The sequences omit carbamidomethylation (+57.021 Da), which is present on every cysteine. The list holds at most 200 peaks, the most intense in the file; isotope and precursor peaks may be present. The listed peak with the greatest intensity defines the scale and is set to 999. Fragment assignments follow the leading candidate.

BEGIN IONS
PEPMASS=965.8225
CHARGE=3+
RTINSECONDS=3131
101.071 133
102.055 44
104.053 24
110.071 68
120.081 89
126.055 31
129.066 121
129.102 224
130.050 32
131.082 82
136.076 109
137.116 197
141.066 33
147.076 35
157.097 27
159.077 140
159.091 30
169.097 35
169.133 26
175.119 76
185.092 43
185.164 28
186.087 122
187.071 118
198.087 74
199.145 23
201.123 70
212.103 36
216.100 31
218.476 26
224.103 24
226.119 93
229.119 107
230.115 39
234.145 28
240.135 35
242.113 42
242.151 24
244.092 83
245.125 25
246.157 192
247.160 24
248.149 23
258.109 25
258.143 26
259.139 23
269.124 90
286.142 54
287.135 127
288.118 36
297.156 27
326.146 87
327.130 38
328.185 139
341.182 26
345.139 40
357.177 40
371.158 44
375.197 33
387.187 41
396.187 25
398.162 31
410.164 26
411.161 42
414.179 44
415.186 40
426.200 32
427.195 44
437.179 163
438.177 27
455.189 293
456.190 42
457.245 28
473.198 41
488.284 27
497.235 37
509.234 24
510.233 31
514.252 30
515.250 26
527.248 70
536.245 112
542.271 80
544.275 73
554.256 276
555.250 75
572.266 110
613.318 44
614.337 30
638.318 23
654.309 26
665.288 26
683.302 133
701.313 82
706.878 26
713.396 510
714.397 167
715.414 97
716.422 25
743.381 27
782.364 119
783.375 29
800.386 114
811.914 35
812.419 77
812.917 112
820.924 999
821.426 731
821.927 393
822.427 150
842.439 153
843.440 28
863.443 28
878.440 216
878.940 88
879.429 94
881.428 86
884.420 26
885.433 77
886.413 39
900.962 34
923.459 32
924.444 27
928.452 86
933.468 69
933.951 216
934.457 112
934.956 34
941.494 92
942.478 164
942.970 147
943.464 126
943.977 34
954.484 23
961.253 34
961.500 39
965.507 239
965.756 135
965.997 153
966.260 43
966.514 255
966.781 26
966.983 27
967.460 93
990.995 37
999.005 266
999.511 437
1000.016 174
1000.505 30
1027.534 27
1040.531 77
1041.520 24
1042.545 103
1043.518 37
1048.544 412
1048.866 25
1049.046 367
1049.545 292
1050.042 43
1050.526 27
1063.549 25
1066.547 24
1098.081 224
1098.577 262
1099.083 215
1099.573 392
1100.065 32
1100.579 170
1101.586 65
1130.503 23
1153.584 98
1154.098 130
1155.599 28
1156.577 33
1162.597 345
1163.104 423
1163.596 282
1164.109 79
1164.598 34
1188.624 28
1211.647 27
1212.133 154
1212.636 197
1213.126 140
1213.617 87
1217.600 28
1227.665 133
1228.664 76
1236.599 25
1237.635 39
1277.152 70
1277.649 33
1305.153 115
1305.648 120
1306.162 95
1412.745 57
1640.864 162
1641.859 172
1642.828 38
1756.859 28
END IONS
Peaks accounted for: 175.119 y1 +R | 246.157 y2 +A | 375.197 y3 +E | 488.284 y4 +L | 713.396 y6 +PQ | 842.439 y7 +E | 941.494 y8 +V | 1042.545 y9 +T | 1099.573 y10 +G | 1227.665 y11 +K | 614.337 y11^2 | 1412.745 y13 +GQ | 706.878 y13^2 | 1640.864 y15 +PM | 820.924 y15^2 | 878.440 y16^2 +D | 942.478 y17^2 +Q | 999.005 y18^2 +I | 1048.544 y19^2 +V | 1098.081 y20^2 +V | 1162.597 y21^2 +E | 1212.133 y22^2 +V | 1305.153 y24^2 +GE | 129.066 b2 +GA | 186.087 b3 +G | 287.135 b4 +T | 473.198 b6 +GE | 572.266 b7 +V | 701.313 b8 +E | 800.386 b9 +V | 811.914 y15-H2O^2 | 812.419 y15-NH3^2 | 933.468 y17-H2O^2 | 933.951 y17-NH3^2 | 1153.584 y21-H2O^2 | 269.124 b4-H2O | 326.146 b5-H2O | 455.189 b6-H2O | 554.256 b7-H2O | 683.302 b8-H2O | 782.364 b9-H2O | 881.428 b10-H2O | 101.071 a2 | 259.139 a4 | 544.275 a7 | 131.082 internal GT-CO | 141.066 internal GT-H2O | 159.077 internal GT | 187.071 internal GE | 198.087 internal GTG-H2O | 199.145 internal VV | 201.123 internal TV | 212.103 internal AGT-H2O | 216.100 internal GTG | 226.119 internal PQ | 229.119 internal EV | 230.115 internal AGT | 240.135 internal GTV-H2O | 242.151 internal IQ | 244.092 internal QD | 258.143 internal GTV | 286.142 internal GEV | 288.118 internal TGE | 328.185 internal VEV | 345.139 internal GTGE | 357.177 internal IQD | 387.187 internal TGEV | 414.179 internal PMGQ | 542.271 internal PMGQK | 102.055 imm. E | 104.053 imm. M | 247.160 y2+i | 456.190 b6-H2O+i | 714.397 y6+i | 812.917 y15-NH3^2+i | 821.426 y15^2+i | 821.927 y15^2+2i | 822.427 y15^2+3i | 843.440 y7+i | 878.940 y16^2+i | 934.457 y17-NH3^2+i | 934.956 y17-NH3^2+2i | 999.511 y18^2+i | 1000.016 y18^2+2i | 1049.046 y19^2+i | 1049.545 y19^2+2i | 1050.042 y19^2+3i | 1098.577 y20^2+i | 1099.083 y20^2+2i | 1100.579 y10+i | 1101.586 y10+2i | 1163.104 y21^2+i | 1163.596 y21^2+2i | 1212.636 y22^2+i | 1228.664 y11+i | 1305.648 y24^2+i | 1641.859 y15+i
Peptide call: GAGTGEVEVVIQDPMGQKGTVEPQLEAR [99%]
Chemical formula: C122H203N35O44S; Precursor error: +0.4 ppm; Bond coverage: 22 of 27; Protein match: Filamin-A (FLNA, P21333); Position in protein: 410-437; Protein's organism: Homo sapiens; Observed mass: 2894.446 Da

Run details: The sample derives from Homo sapiens. Sample conditions: strain: MCF-7; material: cell lysate; method: SILAC, Q Exactive; silac pair: MCF-7 vs MCF-7 control. The peptide ions were fragmented by HCD.